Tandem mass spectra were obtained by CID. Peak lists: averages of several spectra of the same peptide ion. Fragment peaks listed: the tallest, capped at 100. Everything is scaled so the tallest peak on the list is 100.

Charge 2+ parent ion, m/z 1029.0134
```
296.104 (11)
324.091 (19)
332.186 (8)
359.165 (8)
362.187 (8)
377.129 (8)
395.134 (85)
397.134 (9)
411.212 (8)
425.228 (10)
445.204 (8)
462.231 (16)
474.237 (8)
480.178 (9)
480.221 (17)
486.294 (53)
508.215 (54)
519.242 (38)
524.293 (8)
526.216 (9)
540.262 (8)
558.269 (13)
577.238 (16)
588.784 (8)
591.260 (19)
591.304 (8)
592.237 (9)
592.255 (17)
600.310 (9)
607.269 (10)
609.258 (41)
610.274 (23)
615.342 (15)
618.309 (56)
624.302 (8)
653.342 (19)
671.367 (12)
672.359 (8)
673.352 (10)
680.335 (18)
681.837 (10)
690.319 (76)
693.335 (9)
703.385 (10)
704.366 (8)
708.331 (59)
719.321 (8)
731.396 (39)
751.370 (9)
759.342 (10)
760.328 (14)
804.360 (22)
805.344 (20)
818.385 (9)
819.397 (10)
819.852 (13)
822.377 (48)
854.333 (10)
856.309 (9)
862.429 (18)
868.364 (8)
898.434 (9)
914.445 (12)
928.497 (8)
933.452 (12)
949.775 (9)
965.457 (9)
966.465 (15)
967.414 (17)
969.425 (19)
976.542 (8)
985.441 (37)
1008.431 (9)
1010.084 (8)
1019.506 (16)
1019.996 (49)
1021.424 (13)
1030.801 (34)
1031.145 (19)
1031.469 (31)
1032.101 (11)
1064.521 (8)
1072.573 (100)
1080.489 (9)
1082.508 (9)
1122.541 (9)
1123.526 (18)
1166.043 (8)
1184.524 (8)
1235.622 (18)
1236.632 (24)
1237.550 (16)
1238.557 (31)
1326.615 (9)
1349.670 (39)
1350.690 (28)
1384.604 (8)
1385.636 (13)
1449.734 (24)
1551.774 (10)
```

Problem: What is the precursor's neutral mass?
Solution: Using (m/z − 1.00728) × 2, the mass is 2056.012 Da.

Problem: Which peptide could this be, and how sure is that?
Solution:
* C(cam)YALTVNYPLMIVGTADR (99%)

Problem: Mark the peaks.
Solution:
y4 462.231
y5 519.242
y6 618.309
y7 731.396
y8 862.429
y10 1072.573
y11 1235.622
y12 1349.670
b2 324.091
b3 395.134
b4 508.215
b5 609.258
b6 708.331
b7 822.377
b8 985.441
b9 1082.508
b11 1326.615
y4-NH3 445.204
y6-H2O 600.310
b3-H2O 377.129
b5-H2O 591.260
b6-H2O 690.319
b7-H2O 804.360
b7-NH3 805.344
b8-H2O 967.414
b9-H2O 1064.521
a2 296.104
a4 480.221
a6 680.335
precursor-H2O 2+ 1019.996
VNYP internal 474.237
y11 isotope 1236.632
y12 isotope 1350.690

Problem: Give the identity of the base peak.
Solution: m/z 1072.573 is assigned as y10, that is, the last 10 residues (PLMIVGTADR), charge 1+.

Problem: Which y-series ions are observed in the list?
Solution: y4, y5, y6, y7, y8, y10, y11 and y12.